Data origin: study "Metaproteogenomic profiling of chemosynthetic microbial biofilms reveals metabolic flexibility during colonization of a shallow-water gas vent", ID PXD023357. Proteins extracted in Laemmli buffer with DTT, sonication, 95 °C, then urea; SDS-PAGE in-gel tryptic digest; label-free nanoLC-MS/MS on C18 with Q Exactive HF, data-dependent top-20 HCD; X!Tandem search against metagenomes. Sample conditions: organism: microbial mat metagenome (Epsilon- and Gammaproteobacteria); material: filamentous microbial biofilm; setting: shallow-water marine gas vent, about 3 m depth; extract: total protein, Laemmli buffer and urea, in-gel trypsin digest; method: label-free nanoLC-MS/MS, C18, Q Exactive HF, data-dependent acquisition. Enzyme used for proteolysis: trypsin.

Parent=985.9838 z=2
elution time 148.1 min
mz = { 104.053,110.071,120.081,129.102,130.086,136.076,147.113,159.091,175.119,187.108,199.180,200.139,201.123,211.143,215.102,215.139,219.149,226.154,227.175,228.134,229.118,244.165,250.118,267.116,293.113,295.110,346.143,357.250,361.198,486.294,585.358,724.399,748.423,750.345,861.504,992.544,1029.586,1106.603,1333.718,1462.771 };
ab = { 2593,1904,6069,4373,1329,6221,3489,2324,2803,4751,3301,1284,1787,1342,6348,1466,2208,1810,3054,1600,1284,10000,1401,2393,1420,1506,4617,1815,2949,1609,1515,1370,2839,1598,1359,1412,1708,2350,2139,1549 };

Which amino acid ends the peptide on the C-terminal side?
Lysine (K)

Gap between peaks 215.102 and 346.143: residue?
Difference 131.041, in line with methionine (M) (residue mass 131.040).

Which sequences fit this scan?
DVMYENLNMIYVEIPK (very strong)

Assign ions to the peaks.
244.17 = y2, 215.10 = b2, 136.08 = immonium Y, 187.11 = a2, 346.14 = b3, 129.10 = y1-18, 147.11 = y1, 748.42 = y6, 104.05 = immonium M, 267.12 = internal-MY-28, 1333.72 = y11, 357.25 = y3, 226.15 = y2-18, 201.12 = internal-VE-28, 486.29 = y4, 228.13 = internal-NL, 1462.77 = y12, 585.36 = y5, 295.11 = internal-MY, 293.11 = internal-YE, 992.54 = y8, 861.50 = y7, 211.14 = internal-IP, 130.09 = y1-17, 200.14 = internal-NL-28, 229.12 = internal-VE

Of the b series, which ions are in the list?
b2 and b3.

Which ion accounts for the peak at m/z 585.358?
Peak at m/z 585.358, assigned y5: the last 5 residues (VEIPK), charge 1+.